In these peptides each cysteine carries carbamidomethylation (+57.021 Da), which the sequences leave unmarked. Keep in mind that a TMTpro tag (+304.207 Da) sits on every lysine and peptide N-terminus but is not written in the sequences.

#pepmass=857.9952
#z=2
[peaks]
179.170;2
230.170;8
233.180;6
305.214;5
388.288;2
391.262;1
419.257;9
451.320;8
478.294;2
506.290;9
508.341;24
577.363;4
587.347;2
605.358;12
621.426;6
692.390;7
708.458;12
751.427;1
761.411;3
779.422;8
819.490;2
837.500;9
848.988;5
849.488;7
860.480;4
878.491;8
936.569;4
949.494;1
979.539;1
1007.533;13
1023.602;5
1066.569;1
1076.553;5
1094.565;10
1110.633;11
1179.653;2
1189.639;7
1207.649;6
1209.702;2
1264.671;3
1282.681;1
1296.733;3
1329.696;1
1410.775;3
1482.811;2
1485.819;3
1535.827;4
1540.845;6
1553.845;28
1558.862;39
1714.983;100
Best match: NSVSSVESIGK
Assignment confidence: 99%
Monoisotopic mass: 1713.9758 Da; Precursor mass error: +0.0 ppm; Share of listed intensity explained: 75%; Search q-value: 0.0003; Protein: Collagen alpha-1(VI) chain (COL6A1, A0A9F2R3C1); Species: Python bivittatus
Peak identities:
- whole tag, 305.214
- a1, 391.262
- b1, 419.257
- y1, 451.320
- a2, 478.294
- b2, 506.290
- y2, 508.341
- a3, 577.363
- b3-H2O, 587.347
- b3, 605.358
- y3, 621.426
- b4, 692.390
- y4, 708.458
- a5, 751.427
- b5-H2O, 761.411
- b5, 779.422
- y5-H2O, 819.490
- y5, 837.500
- parent-H2O(2+), 848.988
- parent-NH3(2+), 849.488
- b6-H2O, 860.480
- b6, 878.491
- y6, 936.569
- a7, 979.539
- b7, 1007.533
- y7, 1023.602
- a8, 1066.569
- b8-H2O, 1076.553
- b8, 1094.565
- y8, 1110.633
- a9, 1179.653
- b9-H2O, 1189.639
- b9, 1207.649
- y9, 1209.702
- b10, 1264.671
- y10, 1296.733
- parent, 1714.983

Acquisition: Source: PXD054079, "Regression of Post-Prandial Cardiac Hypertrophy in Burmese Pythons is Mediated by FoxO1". Sample organism: Python bivittatus. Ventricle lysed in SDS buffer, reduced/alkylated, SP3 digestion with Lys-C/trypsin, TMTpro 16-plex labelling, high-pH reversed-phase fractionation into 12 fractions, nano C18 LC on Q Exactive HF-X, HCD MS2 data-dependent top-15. Proteins were proteolysed with trypsin. Recorded on Q Exactive HF-X. Fragment m/z values are singly charged equivalents where a charge could be assigned, and as recorded otherwise.